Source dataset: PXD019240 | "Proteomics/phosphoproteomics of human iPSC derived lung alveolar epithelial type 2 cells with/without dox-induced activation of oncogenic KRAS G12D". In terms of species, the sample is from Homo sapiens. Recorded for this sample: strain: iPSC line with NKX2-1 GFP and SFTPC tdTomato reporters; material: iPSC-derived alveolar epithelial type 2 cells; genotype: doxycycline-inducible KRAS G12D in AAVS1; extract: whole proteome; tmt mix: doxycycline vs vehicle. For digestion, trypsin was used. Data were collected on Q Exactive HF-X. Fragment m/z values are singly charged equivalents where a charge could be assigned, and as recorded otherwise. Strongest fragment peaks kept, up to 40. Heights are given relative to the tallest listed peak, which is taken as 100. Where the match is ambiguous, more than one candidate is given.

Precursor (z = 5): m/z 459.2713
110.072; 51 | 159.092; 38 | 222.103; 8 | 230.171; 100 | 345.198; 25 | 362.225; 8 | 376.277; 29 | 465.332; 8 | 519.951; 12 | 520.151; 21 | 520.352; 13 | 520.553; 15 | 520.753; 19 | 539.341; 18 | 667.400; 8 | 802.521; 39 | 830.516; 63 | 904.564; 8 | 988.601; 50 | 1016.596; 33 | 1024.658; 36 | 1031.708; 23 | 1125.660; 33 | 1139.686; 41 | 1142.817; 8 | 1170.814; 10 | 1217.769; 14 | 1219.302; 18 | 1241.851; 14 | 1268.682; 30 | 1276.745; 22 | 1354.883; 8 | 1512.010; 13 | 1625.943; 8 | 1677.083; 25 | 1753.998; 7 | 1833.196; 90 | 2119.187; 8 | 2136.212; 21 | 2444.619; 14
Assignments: 376.277 is y1 +K(tmt); 539.341 is y2 +Y; 667.400 is y3 +Q; 1024.658 is y4 +K(tmt); 1139.686 is y5 +D; 1276.745 is y6 +H; 345.198 is b1 +(tmt)-D; 830.516 is b3 +QK(tmt); 1016.596 is b4 +W; 1268.682 is b6 +HD; 1625.943 is b7 +K(tmt); 1753.998 is b8 +Q; 802.521 is a3; 988.601 is a4; 110.072 is H immonium; 159.092 is W immonium; 230.171 is intact tag
Top candidate: (tmt)-DQK(tmt)WHDK(tmt)QYK(tmt)
Confidence in the match: 0.99
Other candidates: -
Chemical formula: C94[13C]16H170N22[15N]4O26
Precursor error: +0.1 ppm
Intensity explained: 59%
Bonds covered: 8 of 9
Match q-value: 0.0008
Stretches of unproven order: Q2-K3